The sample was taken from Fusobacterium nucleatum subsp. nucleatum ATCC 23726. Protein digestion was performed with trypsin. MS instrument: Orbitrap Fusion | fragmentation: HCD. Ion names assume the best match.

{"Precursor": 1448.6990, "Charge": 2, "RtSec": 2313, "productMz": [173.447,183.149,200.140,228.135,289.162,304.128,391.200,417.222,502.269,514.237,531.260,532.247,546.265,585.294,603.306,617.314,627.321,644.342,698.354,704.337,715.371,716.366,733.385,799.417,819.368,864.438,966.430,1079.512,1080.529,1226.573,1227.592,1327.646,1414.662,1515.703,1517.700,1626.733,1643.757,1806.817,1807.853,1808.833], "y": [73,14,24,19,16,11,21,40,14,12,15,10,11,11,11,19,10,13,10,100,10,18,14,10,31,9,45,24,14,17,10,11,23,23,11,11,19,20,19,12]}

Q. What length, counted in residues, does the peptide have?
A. Its length is 26 residues.

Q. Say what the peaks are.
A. a2 = 200.140, b2 = 228.135, y3 = 289.162, b3 = 391.200, y4 = 417.222, internal PIYQ = 502.269, b5-H2O = 531.260, b5-NH3 = 532.247, y5 = 546.265, b6-H2O = 644.342, y7 = 704.337, b7-H2O = 715.371, b7-NH3 = 716.366, b7 = 733.385, y8 = 819.368, y9 = 966.430, y10 = 1079.512, y11 = 1226.573, y12 = 1327.646, y13 = 1414.662, y14 = 1515.703, y15-NH3 = 1626.733, y15 = 1643.757, y16 = 1806.817

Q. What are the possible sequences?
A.
#1 NLYGTLAM(ox)PIYQTSTFIFDSAEQGGR (0.99)

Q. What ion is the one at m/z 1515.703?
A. That peak, m/z 1515.703, is y14: the last 14 residues (TSTFIFDSAEQGGR), charge 1+.